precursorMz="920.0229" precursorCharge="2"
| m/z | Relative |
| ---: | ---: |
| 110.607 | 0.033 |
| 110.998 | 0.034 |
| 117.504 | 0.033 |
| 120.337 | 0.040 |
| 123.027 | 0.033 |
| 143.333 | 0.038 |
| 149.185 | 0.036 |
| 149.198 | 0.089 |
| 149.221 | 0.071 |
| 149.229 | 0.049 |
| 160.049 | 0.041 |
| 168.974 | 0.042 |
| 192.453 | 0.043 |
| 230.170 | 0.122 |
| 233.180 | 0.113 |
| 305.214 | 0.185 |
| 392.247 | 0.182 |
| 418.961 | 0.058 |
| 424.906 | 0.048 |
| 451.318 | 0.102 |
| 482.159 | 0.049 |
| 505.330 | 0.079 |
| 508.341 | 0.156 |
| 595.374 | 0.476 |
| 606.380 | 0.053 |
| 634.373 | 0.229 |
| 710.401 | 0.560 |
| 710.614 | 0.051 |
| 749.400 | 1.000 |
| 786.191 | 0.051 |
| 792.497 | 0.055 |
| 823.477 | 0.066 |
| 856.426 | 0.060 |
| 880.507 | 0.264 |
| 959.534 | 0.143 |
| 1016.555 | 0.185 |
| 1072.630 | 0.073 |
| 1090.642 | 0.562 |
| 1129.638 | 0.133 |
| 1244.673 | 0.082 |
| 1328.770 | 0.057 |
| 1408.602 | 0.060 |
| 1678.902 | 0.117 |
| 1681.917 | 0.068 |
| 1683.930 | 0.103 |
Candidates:
* (+304.21)-SLEDPLGIN(+0.98)SGK(+304.21) (very high)
Molecular formula: C68[13C]14H137N15[15N]4O27; Bonds covered: 10 of 11; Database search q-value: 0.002; Source protein: Integrin alpha-1 (Itga1, Q3V3R4); Organism: Mus musculus; Residues the ladder does not order: P5-L6
Labelled peaks: 749.400 = b4 | 1090.642 = y8 | 710.401 = y4 | 595.374 = y3 | 880.507 = y6 | 634.373 = b3 | 305.214 = cleaved tag | 1016.555 = b7 | 392.247 = b1 | 508.341 = y2 | 959.534 = b6 | 1129.638 = b8 | 451.318 = y1 | 1244.673 = b9 | 505.330 = b2 | 1072.630 = y8-H2O | 823.477 = y5 | 606.380 = a3

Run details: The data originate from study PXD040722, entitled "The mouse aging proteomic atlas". Sample from Mus musculus. Experimental condition: strain: C57BL/6J; genotype: wild type; mixed in run: ages 6, 15, 24 and 30 months. The enzyme used for digestion was trypsin. For these measurements the instrument was Orbitrap Fusion Lumos.